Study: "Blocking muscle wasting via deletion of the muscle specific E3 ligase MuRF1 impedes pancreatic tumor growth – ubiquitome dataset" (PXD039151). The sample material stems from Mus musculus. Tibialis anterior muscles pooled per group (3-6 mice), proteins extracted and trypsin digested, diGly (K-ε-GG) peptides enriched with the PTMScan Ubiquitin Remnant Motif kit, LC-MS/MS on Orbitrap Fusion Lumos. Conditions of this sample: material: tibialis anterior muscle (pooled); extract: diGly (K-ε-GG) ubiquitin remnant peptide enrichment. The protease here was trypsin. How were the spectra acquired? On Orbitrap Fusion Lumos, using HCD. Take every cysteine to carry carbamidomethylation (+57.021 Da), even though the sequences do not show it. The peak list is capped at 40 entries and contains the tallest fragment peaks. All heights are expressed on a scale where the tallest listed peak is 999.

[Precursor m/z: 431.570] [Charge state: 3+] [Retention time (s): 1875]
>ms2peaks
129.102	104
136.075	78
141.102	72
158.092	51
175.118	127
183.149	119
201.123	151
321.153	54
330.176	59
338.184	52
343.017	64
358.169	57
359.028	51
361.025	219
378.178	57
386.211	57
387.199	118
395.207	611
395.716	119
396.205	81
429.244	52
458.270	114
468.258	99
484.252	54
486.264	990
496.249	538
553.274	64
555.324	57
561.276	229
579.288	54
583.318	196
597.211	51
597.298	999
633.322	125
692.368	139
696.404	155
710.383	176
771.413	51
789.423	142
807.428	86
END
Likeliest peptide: K[GG]SGVPLTTGYR, 99%
Formula: C56H93N17O18
Explained intensity: 76%
Cleavages seen: 9 of 10
Protein match: Titin (Ttn, A2ASS6)
Residues: 1119-1129
Taxon: Mus musculus
Precursor neutral mass: 1291.688 Da
Residues whose order the peaks leave open: K1-S2
Peak identities: 175.118 (y1), 338.184 (y2), 395.207 (y3), 496.249 (y4), 597.298 (y5), 710.383 (y6), 807.428 (y7), 330.176 (b2), 387.199 (b3), 486.264 (b4), 583.318 (b5), 696.404 (b6), 158.092 (y1-17), 321.153 (y2-17), 378.178 (y3-17), 579.288 (y5-18), 692.368 (y6-18), 789.423 (y7-18), 468.258 (b4-18), 458.270 (a4), 555.324 (a5), 633.322 (int PLTTGY), 136.075 (immonium Y)